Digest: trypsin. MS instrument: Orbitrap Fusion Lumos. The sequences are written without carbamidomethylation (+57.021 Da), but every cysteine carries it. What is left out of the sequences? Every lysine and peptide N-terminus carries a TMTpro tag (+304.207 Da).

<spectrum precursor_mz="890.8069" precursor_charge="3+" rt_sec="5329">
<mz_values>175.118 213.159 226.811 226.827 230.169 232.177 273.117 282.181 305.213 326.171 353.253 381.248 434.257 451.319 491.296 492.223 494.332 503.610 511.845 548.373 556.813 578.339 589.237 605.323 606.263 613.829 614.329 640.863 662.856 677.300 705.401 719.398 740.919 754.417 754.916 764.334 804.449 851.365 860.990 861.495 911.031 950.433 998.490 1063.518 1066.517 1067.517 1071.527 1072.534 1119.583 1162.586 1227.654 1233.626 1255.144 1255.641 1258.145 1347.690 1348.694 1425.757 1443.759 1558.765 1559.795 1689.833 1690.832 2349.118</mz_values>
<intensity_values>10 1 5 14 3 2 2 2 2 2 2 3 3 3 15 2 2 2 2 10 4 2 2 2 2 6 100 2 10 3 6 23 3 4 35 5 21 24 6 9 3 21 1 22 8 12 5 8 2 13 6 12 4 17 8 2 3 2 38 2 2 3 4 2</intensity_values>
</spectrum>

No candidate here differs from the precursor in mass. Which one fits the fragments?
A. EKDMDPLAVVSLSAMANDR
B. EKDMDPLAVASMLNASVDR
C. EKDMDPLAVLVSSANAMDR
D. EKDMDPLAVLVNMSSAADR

Candidate C.

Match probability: 0.99
Interpreted peaks: 175.118 [y1 +R], 492.223 [y4 +AMD], 606.263 [y5 +N], 677.300 [y6 +A], 764.334 [y7 +S], 851.365 [y8 +S], 950.433 [y9 +V], 1063.518 [y10 +L], 1162.586 [y11 +V], 1233.626 [y12 +A], 1443.759 [y14 +PL], 1689.833 [y16 +MD], 434.257 [b1 +E], 491.296 [b3^2+ +KD], 556.813 [b4^2+ +M], 1227.654 [b5 +D], 614.329 [b5^2+], 662.856 [b6^2+ +P], 719.398 [b7^2+ +L], 754.916 [b8^2+ +A], 804.449 [b9^2+ +V], 860.990 [b10^2+ +L], 273.117 [y2-NH3], 589.237 [y5-NH3], 1425.757 [y14-H2O], 605.323 [b5-H2O^2+], 213.159 [VL internal], 282.181 [PLA internal], 326.171 [DPL internal], 381.248 [PLAV internal], 494.332 [PLAVL internal], 305.213 [whole tag], 861.495 [b10^2+ isotope], 1690.832 [y16 isotope]